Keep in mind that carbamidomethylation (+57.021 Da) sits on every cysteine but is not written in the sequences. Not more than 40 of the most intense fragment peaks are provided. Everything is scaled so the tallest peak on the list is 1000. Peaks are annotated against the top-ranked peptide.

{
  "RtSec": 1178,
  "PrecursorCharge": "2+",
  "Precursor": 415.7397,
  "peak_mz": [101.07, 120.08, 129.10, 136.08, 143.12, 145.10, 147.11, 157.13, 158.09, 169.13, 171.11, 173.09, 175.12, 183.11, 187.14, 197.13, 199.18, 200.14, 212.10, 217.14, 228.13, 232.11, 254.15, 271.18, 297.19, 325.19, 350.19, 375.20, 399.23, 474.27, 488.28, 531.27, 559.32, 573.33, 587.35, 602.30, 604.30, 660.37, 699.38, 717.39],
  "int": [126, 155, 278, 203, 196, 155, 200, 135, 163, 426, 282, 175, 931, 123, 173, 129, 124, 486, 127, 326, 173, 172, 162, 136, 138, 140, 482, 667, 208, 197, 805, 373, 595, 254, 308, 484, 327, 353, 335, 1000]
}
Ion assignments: y1 +R = 175.12; y3 +AE = 375.20; y4 +I = 488.28; y5 +A = 559.32; y6 +T = 660.37; y7 +G = 717.39; b2 +LG = 171.11; y1-NH3 = 158.09; y7-H2O = 699.38; y7-H2O++ = 350.19; b3-H2O = 254.15; b4-H2O = 325.19; a2 = 143.12; internal TA-CO = 145.10; internal TA = 173.09
Suggested sequence: LGTAIAER
Confidence: 99%
PTMs: none | Precursor mass error: -1.1 ppm | Share of listed intensity explained: 53% | Order taken from the database: A6-E7

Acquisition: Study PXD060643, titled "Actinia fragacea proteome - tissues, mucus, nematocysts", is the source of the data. The origin of the sample is Actinia fragacea. Digestion: trypsin. Spectra were acquired on Q Exactive HF.